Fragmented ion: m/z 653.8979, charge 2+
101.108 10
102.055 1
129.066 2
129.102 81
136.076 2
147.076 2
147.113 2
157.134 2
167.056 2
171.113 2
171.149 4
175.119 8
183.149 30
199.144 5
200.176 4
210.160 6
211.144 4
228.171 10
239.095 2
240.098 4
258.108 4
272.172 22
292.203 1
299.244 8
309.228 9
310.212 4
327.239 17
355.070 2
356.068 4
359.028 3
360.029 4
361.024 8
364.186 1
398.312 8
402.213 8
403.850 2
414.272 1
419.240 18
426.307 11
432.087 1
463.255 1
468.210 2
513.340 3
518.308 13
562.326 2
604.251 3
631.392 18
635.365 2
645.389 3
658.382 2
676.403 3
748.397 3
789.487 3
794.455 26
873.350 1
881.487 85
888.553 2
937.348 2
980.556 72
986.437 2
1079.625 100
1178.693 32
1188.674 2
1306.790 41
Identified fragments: 175.119 -> y(1) +R; 419.240 -> y(3) +PF; 518.308 -> y(4) +V; 631.392 -> y(5) +I; 794.455 -> y(6) +Y; 881.487 -> y(7) +S; 980.556 -> y(8) +V; 1079.625 -> y(9) +V; 1178.693 -> y(10) +V; 228.171 -> b(2) +KV; 327.239 -> b(3) +V; 426.307 -> b(4) +V; 513.340 -> b(5) +S; 676.403 -> b(6) +Y; 789.487 -> b(7) +I; 888.553 -> b(8) +V; 402.213 -> y(3)-NH3; 210.160 -> b(2)-H2O; 211.144 -> b(2)-NH3; 309.228 -> b(3)-H2O; 310.212 -> b(3)-NH3; 101.108 -> a(1); 200.176 -> a(2); 299.244 -> a(3); 398.312 -> a(4); 645.389 -> prec-NH3(2+); 1306.790 -> prec; 171.149 -> int(VV-CO); 199.144 -> int(VV); 364.186 -> int(SYI); 463.255 -> int(VSYI); 136.076 -> Y immonium
Match: KVVVSYIVPFR
ID confidence: 99%
Modifications: none | Chemical formula: C64H103N15O14 | Monoisotopic mass: 1305.7809 Da | Mass error: +0.3 ppm | Explained intensity: 73% | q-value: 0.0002 | Species: Candidatus Nitrosocaldus | Neutral mass: 1305.781 Da

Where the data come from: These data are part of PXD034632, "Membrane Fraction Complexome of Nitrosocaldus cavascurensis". Biological source: Candidatus Nitrosocaldus cavascurensis. The sample: material: cell membrane fraction; medium: freshwater medium with 1 mM ammonium chloride and 1 mM pyruvate; setting: bioreactor batch culture at 68 °C, pH 7.0; extract: n-dodecyl-beta-D-maltoside solubilized membrane proteins, blue-native PAGE gel bands. Proteolysis: trypsin. The instrument was Q Exactive HF. These are deconvoluted peaks, so an ion of higher charge, the precursor included, can appear at its 1+ m/z.